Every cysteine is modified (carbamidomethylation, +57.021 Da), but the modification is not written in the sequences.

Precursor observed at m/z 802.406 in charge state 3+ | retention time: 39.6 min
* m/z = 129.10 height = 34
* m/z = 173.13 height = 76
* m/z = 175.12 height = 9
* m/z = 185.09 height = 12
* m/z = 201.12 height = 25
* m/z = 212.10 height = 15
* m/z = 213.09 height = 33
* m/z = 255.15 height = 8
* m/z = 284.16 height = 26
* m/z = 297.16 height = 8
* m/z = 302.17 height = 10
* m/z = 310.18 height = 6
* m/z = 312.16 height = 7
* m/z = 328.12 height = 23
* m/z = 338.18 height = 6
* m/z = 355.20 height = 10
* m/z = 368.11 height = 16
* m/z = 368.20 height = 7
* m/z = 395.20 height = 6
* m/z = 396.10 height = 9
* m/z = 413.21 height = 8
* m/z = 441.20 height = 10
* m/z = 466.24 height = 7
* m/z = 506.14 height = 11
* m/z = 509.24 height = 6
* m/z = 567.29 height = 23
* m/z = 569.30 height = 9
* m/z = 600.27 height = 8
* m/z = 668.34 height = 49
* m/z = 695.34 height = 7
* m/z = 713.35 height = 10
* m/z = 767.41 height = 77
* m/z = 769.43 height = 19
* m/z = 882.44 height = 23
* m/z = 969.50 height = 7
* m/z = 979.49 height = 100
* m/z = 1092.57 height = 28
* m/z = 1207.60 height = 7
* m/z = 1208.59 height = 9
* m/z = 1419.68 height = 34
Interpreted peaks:
- 175.12: y1 +R
- 338.18: y2 +Y
- 466.24: y3 +Q
- 567.29: y4 +T
- 668.34: y5 +T
- 767.41: y6 +V
- 882.44: y7 +D
- 979.49: y8 +P
- 1092.57: y9 +L
- 1207.60: y10 +D
- 1419.68: y12 +PD
- 201.12: b2 +SL
- 302.17: b3 +T
- 284.16: b3-H2O
- 355.20: b4-H2O
- 969.50: b11-NH3
- 173.13: a2
- 185.09: int PD-CO
- 213.09: int PD
- 312.16: int PDV
- 328.12: int PDD
- 441.20: int PDDL
Possible sequences:
1. SLTAGNGIGSKPDDLPDVTTQYR	confident
Molecular formula: C102H165N29O38 | Intensity explained: 75% | Bond coverage: 13 of 22 | Protein match: Phospholipase B1, membrane-associated (PLB1, Q6P1J6) | Taxon: Homo sapiens | Observed mass: 2404.196 Da | Residues whose order the peaks leave open: S1-L2, A4-K11, P12-D13

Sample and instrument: Sampled organism(s): Homo sapiens. Tandem mass spectra were obtained by HCD.